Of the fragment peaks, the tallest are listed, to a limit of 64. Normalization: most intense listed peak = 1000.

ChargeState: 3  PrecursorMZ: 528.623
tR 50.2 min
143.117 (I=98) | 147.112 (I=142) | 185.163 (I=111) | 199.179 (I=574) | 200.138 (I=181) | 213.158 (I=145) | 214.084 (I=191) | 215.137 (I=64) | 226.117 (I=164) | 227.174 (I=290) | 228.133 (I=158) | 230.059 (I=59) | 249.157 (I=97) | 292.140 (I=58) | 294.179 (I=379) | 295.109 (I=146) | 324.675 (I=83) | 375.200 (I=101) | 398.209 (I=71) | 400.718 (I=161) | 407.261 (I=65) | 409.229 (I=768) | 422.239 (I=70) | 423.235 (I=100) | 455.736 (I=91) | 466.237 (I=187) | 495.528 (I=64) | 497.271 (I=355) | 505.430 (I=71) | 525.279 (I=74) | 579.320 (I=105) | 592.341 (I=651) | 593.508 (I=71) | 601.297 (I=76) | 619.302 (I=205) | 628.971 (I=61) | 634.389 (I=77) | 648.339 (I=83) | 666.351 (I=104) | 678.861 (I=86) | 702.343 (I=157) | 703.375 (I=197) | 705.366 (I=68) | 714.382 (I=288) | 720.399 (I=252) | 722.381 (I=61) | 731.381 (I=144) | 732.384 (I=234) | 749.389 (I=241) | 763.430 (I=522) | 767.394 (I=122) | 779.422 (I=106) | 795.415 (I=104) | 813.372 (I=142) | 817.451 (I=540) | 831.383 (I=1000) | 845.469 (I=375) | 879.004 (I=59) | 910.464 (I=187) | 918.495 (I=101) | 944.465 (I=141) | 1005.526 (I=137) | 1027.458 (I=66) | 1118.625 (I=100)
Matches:
#1 (+57.02)-VATHLSTPQGLQFK (prob. 0.80)
#2 another sequence or form (prob. 0.20)
Neutral mass: 1582.847 Da
Explained peaks:
y7^2: 409.229
y5: 592.341
y7: 817.451
y2: 294.179
y13^2: 714.382
y6: 720.399
b7-H2O: 749.389
y6-NH3: 703.375
b4: 466.237
a2: 200.138
int PQ: 226.117
y7-NH3^2: 400.718
b2: 228.133
y1: 147.112
y9: 1005.526
b7: 767.394
b5: 579.320
b6: 666.351
y8: 918.495
b7-H2O^2: 375.200
y10: 1118.625
int ATHL: 423.235
y12^2: 678.861
b6-H2O: 648.339
b6-H2O^2: 324.675
y3: 422.239

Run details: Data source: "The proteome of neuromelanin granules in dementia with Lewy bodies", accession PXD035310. Sample origin: Homo sapiens. The digesting enzyme was trypsin. Peptides were fragmented with HCD and the spectra were recorded on Orbitrap Fusion Lumos.